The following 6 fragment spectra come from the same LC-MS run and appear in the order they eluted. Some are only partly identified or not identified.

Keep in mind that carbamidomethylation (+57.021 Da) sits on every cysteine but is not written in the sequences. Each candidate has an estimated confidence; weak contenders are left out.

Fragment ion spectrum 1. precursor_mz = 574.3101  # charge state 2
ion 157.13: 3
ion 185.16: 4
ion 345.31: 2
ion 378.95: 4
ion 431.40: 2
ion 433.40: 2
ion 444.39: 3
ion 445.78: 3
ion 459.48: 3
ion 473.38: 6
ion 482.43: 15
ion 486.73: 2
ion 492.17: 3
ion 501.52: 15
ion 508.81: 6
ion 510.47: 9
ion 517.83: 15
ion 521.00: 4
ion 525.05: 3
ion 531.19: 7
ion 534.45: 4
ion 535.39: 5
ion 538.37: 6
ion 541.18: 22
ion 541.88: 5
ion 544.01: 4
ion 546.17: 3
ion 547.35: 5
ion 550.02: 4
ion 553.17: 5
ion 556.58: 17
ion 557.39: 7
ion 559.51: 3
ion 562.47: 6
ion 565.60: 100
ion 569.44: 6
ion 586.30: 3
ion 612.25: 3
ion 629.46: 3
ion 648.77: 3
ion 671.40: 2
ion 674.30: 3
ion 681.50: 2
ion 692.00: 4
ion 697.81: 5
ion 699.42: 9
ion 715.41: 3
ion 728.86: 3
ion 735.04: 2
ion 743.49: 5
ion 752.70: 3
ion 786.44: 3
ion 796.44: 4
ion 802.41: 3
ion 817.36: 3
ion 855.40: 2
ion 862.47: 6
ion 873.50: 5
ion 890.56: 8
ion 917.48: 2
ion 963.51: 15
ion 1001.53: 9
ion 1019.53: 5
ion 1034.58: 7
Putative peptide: IATYHESAKK, probability 0.98
Share of listed intensity explained: 50% | Taxon: Pogona vitticeps | Observed mass: 1146.606 Da
Labelled peaks: a2 at 157.13 | b2 at 185.16 | y4 at 433.40 | y8++ at 482.43 | b9++ at 501.52 | y9++ at 517.83 | precursor-H2O++ at 565.60 | b5 at 586.30 | y6-H2O at 681.50 | y6 at 699.42 | b6 at 715.41 | b7 at 802.41 | b8-H2O at 855.40 | y7 at 862.47 | b8 at 873.50 | y8 at 963.51 | b9 at 1001.53 | y9 at 1034.58

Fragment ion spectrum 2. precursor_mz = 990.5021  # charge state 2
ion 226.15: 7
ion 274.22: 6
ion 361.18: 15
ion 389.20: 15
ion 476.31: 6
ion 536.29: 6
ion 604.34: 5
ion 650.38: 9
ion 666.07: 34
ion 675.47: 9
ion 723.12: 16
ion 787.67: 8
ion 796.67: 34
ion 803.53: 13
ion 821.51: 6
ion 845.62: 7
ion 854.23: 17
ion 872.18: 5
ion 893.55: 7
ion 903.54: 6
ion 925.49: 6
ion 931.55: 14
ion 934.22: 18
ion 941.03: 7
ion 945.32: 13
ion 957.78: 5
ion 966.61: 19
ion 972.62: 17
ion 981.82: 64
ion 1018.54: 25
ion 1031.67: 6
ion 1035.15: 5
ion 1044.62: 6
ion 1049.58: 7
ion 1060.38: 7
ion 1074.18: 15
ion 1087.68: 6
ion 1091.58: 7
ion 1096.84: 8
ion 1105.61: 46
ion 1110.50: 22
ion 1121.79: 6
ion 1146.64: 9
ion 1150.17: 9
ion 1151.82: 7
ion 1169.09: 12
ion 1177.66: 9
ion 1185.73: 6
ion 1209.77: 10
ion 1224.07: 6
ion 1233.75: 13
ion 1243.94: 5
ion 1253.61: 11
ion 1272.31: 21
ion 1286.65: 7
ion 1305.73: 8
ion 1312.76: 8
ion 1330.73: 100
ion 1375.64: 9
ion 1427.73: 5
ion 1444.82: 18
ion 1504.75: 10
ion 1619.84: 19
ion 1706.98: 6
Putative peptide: no reliable match
Observed mass: 1978.990 Da

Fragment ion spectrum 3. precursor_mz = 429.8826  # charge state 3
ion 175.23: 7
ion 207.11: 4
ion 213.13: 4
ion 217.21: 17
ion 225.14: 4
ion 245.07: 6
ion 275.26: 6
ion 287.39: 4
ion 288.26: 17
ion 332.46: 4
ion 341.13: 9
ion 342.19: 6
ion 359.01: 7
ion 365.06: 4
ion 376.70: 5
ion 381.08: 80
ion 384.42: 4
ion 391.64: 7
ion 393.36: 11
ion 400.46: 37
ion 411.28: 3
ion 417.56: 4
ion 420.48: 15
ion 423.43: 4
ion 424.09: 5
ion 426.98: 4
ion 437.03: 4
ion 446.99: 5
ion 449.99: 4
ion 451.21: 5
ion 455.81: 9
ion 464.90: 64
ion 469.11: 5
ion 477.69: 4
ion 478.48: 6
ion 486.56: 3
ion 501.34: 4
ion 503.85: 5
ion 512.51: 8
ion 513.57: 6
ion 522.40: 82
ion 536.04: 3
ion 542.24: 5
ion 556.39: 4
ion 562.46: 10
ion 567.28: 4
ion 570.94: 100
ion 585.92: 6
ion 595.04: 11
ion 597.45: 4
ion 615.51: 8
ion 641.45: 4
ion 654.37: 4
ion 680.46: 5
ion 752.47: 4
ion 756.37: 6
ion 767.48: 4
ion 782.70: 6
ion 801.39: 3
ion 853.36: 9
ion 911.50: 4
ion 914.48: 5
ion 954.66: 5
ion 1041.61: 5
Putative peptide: no peptide assigned
Observed mass: 1286.626 Da

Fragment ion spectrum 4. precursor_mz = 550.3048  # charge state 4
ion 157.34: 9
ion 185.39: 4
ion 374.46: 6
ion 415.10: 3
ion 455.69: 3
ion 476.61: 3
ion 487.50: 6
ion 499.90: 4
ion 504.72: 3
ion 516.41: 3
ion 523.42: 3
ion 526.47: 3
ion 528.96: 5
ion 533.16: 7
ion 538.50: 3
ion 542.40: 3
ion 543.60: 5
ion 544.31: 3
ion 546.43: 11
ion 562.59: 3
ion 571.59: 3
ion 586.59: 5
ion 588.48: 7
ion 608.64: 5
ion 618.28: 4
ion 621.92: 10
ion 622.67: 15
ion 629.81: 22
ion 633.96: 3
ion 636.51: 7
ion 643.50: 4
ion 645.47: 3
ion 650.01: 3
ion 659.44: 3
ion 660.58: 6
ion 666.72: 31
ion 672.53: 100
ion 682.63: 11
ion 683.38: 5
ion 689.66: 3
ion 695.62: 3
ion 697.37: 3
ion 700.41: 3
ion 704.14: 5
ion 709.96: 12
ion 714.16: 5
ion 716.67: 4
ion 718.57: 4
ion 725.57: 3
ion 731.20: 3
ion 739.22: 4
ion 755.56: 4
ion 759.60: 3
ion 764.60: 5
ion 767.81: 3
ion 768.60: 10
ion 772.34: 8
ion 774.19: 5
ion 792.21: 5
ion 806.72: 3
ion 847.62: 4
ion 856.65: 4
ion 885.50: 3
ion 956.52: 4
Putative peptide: not identified
Observed mass: 2197.190 Da

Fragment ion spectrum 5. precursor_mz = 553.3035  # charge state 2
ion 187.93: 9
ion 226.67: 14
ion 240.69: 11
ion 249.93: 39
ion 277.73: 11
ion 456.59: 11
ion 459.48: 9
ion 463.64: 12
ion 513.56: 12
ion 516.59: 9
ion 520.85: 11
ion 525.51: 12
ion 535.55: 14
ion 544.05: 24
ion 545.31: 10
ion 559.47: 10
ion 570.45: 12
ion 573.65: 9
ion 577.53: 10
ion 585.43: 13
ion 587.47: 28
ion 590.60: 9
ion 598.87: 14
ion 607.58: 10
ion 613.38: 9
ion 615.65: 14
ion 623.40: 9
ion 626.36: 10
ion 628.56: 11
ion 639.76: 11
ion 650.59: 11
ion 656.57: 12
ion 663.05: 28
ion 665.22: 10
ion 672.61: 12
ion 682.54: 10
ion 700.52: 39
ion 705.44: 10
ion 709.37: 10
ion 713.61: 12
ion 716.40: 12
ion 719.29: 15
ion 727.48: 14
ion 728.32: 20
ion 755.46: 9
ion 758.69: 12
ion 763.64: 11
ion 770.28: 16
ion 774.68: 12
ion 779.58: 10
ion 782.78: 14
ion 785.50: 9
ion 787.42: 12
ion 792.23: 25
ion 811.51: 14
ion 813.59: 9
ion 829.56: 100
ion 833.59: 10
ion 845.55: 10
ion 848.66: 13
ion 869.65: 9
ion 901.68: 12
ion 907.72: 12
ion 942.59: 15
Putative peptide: YIELQNGIR, probability 0.90
Share of listed intensity explained: 20% | Taxon: Pogona vitticeps | Observed mass: 1104.592 Da
Labelled peaks: y4 at 459.48 | y5 at 587.47 | y6 at 700.52 | y7 at 829.56 | y8 at 942.59

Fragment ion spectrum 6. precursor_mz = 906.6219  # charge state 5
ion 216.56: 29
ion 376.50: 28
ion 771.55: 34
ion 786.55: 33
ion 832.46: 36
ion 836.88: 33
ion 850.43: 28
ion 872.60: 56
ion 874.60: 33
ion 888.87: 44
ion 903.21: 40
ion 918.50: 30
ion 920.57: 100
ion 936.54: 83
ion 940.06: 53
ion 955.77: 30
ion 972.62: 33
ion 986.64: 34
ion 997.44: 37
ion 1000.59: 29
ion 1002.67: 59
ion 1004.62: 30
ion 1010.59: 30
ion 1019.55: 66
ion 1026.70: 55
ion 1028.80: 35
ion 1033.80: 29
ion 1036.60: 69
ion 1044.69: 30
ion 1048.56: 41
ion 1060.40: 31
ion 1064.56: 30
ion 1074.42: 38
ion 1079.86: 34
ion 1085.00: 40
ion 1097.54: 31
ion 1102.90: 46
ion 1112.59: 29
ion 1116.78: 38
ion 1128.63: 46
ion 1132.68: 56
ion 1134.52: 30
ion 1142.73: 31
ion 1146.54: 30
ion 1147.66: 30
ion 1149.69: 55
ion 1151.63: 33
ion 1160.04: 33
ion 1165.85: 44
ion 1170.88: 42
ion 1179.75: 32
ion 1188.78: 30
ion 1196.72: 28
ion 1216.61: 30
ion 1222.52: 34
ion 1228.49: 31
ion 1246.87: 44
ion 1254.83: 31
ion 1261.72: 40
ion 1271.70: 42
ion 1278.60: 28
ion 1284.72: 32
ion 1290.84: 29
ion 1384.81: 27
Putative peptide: unassigned
Observed mass: 4528.073 Da

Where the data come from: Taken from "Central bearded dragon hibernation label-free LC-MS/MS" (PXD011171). Species: Pogona vitticeps. Tissue homogenized in RIPA buffer with protease inhibitors, trypsin digestion, nanoLC C18 60 min gradient, Orbitrap Fusion Lumos positive DDA, HCD with ion-trap MS2, label-free quantification, Mascot search. The peptides result from digestion with trypsin. Mass spectrometer used: Orbitrap Fusion Lumos. MS2 resolution: low (0.5 m/z tolerance).